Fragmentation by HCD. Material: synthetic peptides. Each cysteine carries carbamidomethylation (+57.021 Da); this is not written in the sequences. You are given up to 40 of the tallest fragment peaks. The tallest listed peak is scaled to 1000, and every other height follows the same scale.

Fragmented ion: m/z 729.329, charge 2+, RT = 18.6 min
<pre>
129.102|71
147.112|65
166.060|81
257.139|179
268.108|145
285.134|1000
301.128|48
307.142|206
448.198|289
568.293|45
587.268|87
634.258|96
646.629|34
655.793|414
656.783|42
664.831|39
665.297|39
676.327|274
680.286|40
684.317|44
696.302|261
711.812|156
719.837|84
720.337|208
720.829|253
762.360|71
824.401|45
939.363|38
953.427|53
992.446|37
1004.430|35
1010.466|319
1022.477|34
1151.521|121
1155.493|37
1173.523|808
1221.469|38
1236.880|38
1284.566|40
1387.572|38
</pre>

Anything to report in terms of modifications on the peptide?
No modifications to list.

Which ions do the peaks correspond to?
y1 +K 147.112, y2 +C 307.142, y5 +PYE 696.302, y6 +K 824.401, y7 +E 953.427, y8 +G 1010.466, y9 +Y 1173.523, y9(2+) 587.268, y10(2+) +H 655.793, b2 +FH 285.134, b3 +Y 448.198, b5 +GE 634.258, b6 +K 762.360, b8 +PY 1022.477, b9 +E 1151.521, y1-H2O 129.102, y8-H2O 992.446, y9-H2O 1155.493, a2 257.139, precursor-H2O(2+) 720.337, precursor-NH3(2+) 720.829, int. HY 301.128

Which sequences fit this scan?
1. FHYGEKPYECK, 0.99

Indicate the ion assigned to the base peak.
m/z 285.134 corresponds to b2, i.e. the first 2 residues (FH), charge 1+.

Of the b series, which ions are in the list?
b2, b3, b5, b6, b8 and b9.

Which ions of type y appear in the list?
y1, y2, y5, y6, y7, y8, y9 and y10.